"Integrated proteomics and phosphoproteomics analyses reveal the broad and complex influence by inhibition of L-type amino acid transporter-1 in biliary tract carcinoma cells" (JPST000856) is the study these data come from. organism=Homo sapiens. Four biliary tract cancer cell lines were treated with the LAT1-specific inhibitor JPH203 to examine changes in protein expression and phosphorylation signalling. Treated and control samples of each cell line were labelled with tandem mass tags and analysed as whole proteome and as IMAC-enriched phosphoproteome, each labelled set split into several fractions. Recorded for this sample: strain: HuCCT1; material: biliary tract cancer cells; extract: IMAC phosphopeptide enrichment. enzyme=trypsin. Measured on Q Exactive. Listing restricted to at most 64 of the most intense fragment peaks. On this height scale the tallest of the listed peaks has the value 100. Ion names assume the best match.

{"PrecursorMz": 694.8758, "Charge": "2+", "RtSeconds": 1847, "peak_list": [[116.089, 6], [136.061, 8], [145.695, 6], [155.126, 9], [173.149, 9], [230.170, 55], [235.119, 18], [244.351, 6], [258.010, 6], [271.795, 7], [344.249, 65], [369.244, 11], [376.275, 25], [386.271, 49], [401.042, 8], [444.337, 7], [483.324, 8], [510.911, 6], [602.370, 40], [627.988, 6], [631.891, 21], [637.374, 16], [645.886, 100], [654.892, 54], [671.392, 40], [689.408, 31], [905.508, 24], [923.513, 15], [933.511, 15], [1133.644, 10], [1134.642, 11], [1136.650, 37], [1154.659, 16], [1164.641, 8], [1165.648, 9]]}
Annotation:
  376.275 y1 +K[TMT6plex]
  602.370 y3 +PE
  386.271 b1 +[TMT6plex]-R
  483.324 b2 +P
  671.392 y4-H3PO4
  905.508 y6-H3PO4
  689.408 b4-H3PO4
  645.886 prec-H3PO4(2+)
  235.119 PH internal
  230.170 intact tag
Likeliest peptide: [TMT6plex]-RPHS[Phospho]PEK[TMT6plex] [0.98]
Theoretical neutral mass: 1387.7379 Da
Precursor mass error: -0.6 ppm
Matched intensity: 51%
Protein: Nuclear cap-binding protein subunit 3 (NCBP3, Q53F19)
Residues: 497-503
Protein's organism: Homo sapiens
Precursor neutral mass: 1387.737 Da
Order not shown by the fragments: H3-S4, P5-E6